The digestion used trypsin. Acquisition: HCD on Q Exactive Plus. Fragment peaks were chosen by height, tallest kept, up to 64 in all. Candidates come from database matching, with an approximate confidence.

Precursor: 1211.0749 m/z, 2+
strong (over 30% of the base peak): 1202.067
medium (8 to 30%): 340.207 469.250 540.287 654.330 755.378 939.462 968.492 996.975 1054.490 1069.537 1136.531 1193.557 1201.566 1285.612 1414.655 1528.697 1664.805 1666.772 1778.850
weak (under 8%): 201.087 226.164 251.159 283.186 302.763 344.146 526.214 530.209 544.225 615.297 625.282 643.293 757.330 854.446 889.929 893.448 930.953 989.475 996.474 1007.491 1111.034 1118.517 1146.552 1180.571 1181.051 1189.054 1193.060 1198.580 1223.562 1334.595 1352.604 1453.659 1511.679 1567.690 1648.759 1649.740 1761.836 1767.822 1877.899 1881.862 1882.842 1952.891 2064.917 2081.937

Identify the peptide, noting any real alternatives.
EAIDDVNK(+8)NESETNVTNAEGGAK(+8) - 99%

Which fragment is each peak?
226.164 is y2 +AK(+8), 283.186 is y3 +G, 340.207 is y4 +G, 469.250 is y5 +E, 540.287 is y6 +A, 654.330 is y7 +N, 755.378 is y8 +T, 854.446 is y9 +V, 968.492 is y10 +N, 1069.537 is y11 +T, 1198.580 is y12 +E, 1285.612 is y13 +S, 1414.655 is y14 +E, 1528.697 is y15 +N, 1664.805 is y16 +K(+8), 1778.850 is y17 +N, 889.929 is y17(2+), 939.462 is y18(2+) +V, 996.975 is y19(2+) +D, 1054.490 is y20(2+) +D, 1111.034 is y21(2+) +I, 1146.552 is y22(2+) +A, 201.087 is b2 +EA, 544.225 is b5 +IDD, 643.293 is b6 +V, 757.330 is b7 +N, 893.448 is b8 +K(+8), 1007.491 is b9 +N, 1136.531 is b10 +E, 1223.562 is b11 +S, 1352.604 is b12 +E, 1453.659 is b13 +T, 1567.690 is b14 +N, 1666.772 is b15 +V, 1767.822 is b16 +T, 1881.862 is b17 +N, 1952.891 is b18 +A, 2081.937 is b19 +E, 1180.571 is y12-H2O, 1511.679 is y15-NH3, 1761.836 is y17-NH3, 930.953 is y18-NH3(2+), 526.214 is b5-H2O, 625.282 is b6-H2O, 989.475 is b9-H2O, 1118.517 is b10-H2O, 1334.595 is b12-H2O, 1648.759 is b15-H2O, 1649.740 is b15-NH3, 2064.917 is b19-NH3, 615.297 is a6, 1202.067 is precursor-H2O(2+), 251.159 is internal NK(+8), 344.146 is internal IDD

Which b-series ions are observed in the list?
b2, b5, b6, b7, b8, b9, b10, b11, b12, b13, b14, b15, b16, b17, b18 and b19.

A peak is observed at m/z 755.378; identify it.
It is y8 at m/z 755.378: the last 8 residues (TNAEGGAK), charge 1+.

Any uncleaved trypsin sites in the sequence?
No, none.